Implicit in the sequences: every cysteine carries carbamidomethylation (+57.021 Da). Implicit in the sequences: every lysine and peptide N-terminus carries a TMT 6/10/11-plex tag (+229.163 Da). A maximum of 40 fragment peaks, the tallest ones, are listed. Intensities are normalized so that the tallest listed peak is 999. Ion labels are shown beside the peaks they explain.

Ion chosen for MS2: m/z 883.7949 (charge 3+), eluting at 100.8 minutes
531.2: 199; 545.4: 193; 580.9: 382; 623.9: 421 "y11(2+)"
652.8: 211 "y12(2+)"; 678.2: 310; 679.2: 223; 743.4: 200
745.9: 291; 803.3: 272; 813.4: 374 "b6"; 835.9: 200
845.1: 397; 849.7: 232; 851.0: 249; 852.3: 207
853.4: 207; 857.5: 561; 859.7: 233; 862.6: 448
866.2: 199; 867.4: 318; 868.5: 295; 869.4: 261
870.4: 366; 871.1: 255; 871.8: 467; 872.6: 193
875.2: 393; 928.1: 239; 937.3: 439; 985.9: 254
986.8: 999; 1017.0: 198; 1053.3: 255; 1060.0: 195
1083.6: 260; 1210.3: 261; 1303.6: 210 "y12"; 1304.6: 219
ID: QADVAVFEAVSGPPPADLCHALR, probability 0.50
Precursor neutral mass: 2648.363 Da

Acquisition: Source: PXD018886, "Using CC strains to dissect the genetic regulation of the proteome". The sample under study is from Mus musculus. The sample: material: liver; strain: Collaborative Cross inbred strains (mixed); mixed: 10 Collaborative Cross mice of both sexes plus pooled reference channel. Digested with trypsin. Fragment spectra were generated by CID and measured on Orbitrap Fusion Lumos. Fragment masses are of low resolution, good to about 0.5 m/z.